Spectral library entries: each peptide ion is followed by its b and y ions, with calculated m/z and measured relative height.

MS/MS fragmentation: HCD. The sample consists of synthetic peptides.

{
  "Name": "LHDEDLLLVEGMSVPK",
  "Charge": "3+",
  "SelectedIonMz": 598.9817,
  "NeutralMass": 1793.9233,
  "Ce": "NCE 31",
  "ions": [[147.1128, 37, "y1"], [244.1656, 100, "y2"], [251.1503, 8, "b2"], [305.6270, 2, "b5 2+"], [343.2340, 3, "y3"], [362.1690, 14, "b6 2+"], [366.1772, 12, "b3"], [430.2660, 15, "y4"], [475.2531, 7, "b8 2+"], [480.2652, 4, "y9 2+"], [495.2198, 3, "b4"], [524.7873, 7, "b9 2+"], [561.3065, 4, "y5"], [593.3492, 4, "y11 2+"], [610.2467, 14, "b5"], [618.3279, 27, "y6"], [683.3396, 8, "b12 2+"], [715.3840, 1, "y13 2+"], [723.3308, 41, "b6"], [747.3705, 26, "y7"], [776.3898, 4, "b14 2+"], [836.4149, 97, "b7"], [841.4269, 1, "y15 2+"], [846.4390, 25, "y8"], [949.4989, 9, "b8"], [959.5230, 14, "y9"], [1048.5674, 1, "b9"], [1177.6100, 2, "b10"]]
}

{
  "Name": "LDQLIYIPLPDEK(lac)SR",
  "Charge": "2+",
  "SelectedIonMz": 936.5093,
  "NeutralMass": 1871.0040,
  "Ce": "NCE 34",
  "ions": [[175.1190, 6, "y1"], [229.1183, 6, "b2"], [262.1510, 1, "y2"], [357.1768, 40, "b3"], [462.2671, 3, "y3"], [470.2609, 20, "b4"], [583.3450, 7, "b5"], [591.3097, 15, "y4"], [746.4083, 5, "b6"], [803.3893, 10, "y6"], [916.4734, 3, "y7"], [1013.5262, 100, "y8"], [1126.6102, 20, "y9"], [1289.6736, 37, "y10"], [1402.7577, 11, "y11"], [1515.8417, 2, "y12"]]
}

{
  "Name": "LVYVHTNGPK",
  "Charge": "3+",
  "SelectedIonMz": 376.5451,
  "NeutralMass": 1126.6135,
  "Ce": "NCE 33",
  "ions": [[147.1128, 13, "y1"], [213.1598, 11, "b2"], [244.1656, 24, "y2"], [301.1870, 26, "y3"], [327.1719, 89, "y6 2+"], [376.7061, 21, "y7 2+"], [415.2299, 35, "y4"], [458.2378, 10, "y8 2+"], [507.7720, 2, "y9 2+"], [516.2776, 88, "y5"], [653.3365, 100, "y6"], [752.4050, 43, "y7"], [915.4683, 12, "y8"]]
}

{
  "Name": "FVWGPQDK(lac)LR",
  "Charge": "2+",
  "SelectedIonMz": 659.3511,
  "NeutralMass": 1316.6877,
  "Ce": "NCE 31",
  "ions": [[175.1190, 49, "y1"], [247.1441, 27, "b2"], [288.2030, 17, "y2"], [414.7323, 47, "y6 2+"], [443.2431, 15, "y7 2+"], [488.3191, 17, "y3"], [490.2449, 10, "b4"], [536.2827, 24, "y8 2+"], [603.3461, 16, "y4"], [715.3562, 3, "b6"], [731.4046, 3, "y5"], [828.4574, 54, "y6"], [885.4789, 100, "y7"], [1030.4993, 4, "b8"], [1071.5582, 73, "y8"], [1143.5834, 1, "b9"], [1170.6266, 1, "y9"]]
}

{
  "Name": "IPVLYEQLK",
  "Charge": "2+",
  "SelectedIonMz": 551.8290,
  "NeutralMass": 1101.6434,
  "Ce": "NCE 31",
  "ions": [[147.1128, 55, "y1"], [211.1441, 37, "b2"], [260.1969, 17, "y2"], [310.2125, 22, "b3"], [388.2554, 8, "y3"], [423.2966, 2, "b4"], [495.2870, 86, "y8 2+"], [517.2980, 19, "y4"], [680.3614, 48, "y5"], [793.4454, 100, "y6"], [843.4611, 6, "b7"], [892.5139, 54, "y7"], [989.5666, 37, "y8"]]
}

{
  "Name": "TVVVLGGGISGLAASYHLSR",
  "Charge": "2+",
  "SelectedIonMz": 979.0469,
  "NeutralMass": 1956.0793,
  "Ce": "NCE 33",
  "ions": [[175.1190, 11, "y1"], [201.1234, 47, "b2"], [262.1510, 6, "y2"], [300.1918, 62, "b3"], [375.2350, 5, "y3"], [399.2602, 23, "b4"], [512.2939, 5, "y4"], [683.4086, 4, "b8"], [723.3784, 7, "y15 2+"], [762.3893, 9, "y6"], [779.9205, 4, "y16 2+"], [796.4927, 3, "b9"], [829.4547, 5, "y17 2+"], [833.4265, 15, "y7"], [904.4636, 20, "y8"], [1074.5691, 23, "y10"], [1161.6011, 51, "y11"], [1274.6852, 8, "y12"], [1331.7067, 20, "y13"], [1388.7281, 28, "y14"], [1445.7495, 100, "y15"], [1558.8336, 47, "y16"], [1657.9020, 10, "y17"]]
}

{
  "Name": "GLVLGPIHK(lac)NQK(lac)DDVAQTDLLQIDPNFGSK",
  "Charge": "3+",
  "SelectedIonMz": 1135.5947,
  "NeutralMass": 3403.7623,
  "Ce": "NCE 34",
  "ions": [[147.1128, 4, "y1"], [171.1128, 8, "b2"], [234.1448, 3, "y2"], [270.1812, 23, "b3"], [291.1663, 9, "y3"], [438.2347, 11, "y4"], [440.2867, 3, "b5"], [552.2776, 5, "y5"], [649.3304, 100, "y6"], [715.4117, 2, "b12 2+"], [764.3574, 29, "y7"], [787.4825, 3, "b8"], [830.4387, 8, "b14 2+"], [877.4414, 20, "y8"], [879.9729, 2, "b15 2+"], [915.4915, 2, "b16 2+"], [987.5986, 5, "b9"], [988.4840, 38, "y18 2+"], [1005.5000, 17, "y9"], [1087.5580, 7, "b19 2+"], [1101.6415, 4, "b10"], [1118.5841, 15, "y10"], [1229.7001, 10, "b11"], [1231.6681, 7, "y11"], [1346.6951, 8, "y12"], [1429.8162, 4, "b12"], [1447.7427, 10, "y13"], [1511.7594, 25, "y26 2+"], [1544.8431, 5, "b13"], [1575.8013, 4, "y14"], [1646.8384, 5, "y15"], [1659.8701, 6, "b14"], [1758.9385, 9, "b15"], [1829.9756, 5, "b16"]]
}

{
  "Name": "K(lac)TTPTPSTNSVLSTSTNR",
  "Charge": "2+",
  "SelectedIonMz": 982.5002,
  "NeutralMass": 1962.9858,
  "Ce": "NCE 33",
  "ions": [[175.1190, 9, "y1"], [302.1711, 31, "b2"], [390.2096, 5, "y3"], [403.2187, 47, "b3"], [477.2416, 12, "y4"], [578.2892, 14, "y5"], [665.3213, 31, "y6"], [682.3442, 37, "y13 2+"], [732.8681, 8, "y14 2+"], [778.4053, 37, "y7"], [781.3945, 7, "y15 2+"], [831.9183, 11, "y16 2+"], [877.4738, 12, "y8"], [964.5058, 17, "y9"], [1078.5487, 16, "y10"], [1179.5964, 13, "y11"], [1266.6284, 13, "y12"], [1363.6812, 100, "y13"], [1464.7289, 9, "y14"], [1561.7816, 63, "y15"], [1662.8293, 8, "y16"]]
}